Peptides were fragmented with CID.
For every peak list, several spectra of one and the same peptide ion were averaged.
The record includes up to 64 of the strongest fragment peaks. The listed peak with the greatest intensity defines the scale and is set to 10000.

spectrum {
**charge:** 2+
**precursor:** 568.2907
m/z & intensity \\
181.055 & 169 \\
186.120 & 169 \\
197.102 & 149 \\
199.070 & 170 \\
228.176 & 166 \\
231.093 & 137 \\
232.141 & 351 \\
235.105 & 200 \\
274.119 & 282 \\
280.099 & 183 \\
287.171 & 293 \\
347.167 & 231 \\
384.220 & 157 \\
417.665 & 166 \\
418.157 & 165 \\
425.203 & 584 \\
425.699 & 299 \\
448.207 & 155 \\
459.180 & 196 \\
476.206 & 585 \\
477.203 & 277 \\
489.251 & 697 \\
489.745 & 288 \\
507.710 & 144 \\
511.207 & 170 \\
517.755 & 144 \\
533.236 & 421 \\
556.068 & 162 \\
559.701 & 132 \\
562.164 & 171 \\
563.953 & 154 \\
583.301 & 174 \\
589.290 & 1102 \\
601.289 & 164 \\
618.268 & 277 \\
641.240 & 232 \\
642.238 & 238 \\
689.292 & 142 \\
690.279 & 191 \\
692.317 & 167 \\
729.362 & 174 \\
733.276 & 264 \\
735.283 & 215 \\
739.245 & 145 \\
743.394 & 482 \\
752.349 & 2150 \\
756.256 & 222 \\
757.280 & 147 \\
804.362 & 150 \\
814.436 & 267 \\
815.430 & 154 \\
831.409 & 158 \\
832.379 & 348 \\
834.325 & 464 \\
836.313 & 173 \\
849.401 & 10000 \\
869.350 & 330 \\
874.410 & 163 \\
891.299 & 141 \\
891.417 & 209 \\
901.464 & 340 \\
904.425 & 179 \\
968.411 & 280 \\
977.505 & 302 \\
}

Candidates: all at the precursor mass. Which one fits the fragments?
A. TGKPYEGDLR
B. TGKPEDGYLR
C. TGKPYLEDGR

Chosen: C (TGKPYLEDGR). Count the b and y ions that match: 9 for A, 8 for B and 13 for C.

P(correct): 99%
Annotated peaks:
y2 232.141
y3 347.167
y4 476.206
y5 589.290
y6 752.349
y7 849.401
y7²⁺ 425.203
y8 977.505
y8²⁺ 489.251
y9²⁺ 517.755
b3 287.171
b4 384.220
b8 904.425
y4-NH3 459.180
y7-NH3 832.379
int(GK) 186.120
int(PYLED) 618.268
y7²⁺ M+1 425.699
y4 M+1 477.203
y8²⁺ M+1 489.745